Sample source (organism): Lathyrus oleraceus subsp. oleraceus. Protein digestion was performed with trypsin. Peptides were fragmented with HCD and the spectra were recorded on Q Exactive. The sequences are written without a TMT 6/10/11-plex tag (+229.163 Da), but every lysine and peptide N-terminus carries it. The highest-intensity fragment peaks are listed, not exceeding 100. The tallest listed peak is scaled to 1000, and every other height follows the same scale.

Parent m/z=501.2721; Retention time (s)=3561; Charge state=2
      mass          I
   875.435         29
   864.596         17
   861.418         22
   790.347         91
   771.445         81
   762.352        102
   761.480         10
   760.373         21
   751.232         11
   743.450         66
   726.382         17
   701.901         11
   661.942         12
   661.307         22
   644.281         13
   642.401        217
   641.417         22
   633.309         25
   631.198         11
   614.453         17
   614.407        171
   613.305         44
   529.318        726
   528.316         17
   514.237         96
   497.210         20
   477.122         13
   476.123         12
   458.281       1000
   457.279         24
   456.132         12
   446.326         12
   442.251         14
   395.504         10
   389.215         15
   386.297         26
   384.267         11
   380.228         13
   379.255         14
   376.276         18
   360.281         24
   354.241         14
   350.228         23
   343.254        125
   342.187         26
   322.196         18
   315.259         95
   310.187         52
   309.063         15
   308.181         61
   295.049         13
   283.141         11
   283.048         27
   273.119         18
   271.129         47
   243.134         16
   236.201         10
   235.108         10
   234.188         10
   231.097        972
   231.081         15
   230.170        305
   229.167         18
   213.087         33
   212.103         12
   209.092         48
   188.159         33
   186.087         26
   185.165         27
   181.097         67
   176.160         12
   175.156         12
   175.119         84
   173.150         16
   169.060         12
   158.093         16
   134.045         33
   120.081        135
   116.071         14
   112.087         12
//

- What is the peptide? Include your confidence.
  LDALEPD (prob. 0.95)

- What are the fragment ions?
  {"134.045": "y1", "231.097": "y2", "343.254": "b1", "458.281": "b2", "529.318": "b3", "642.401": "b4", "771.445": "b5", "213.087": "y2-H2O", "315.259": "a1", "614.407": "a4", "743.450": "a5", "243.134": "int. LE", "230.170": "whole tag"}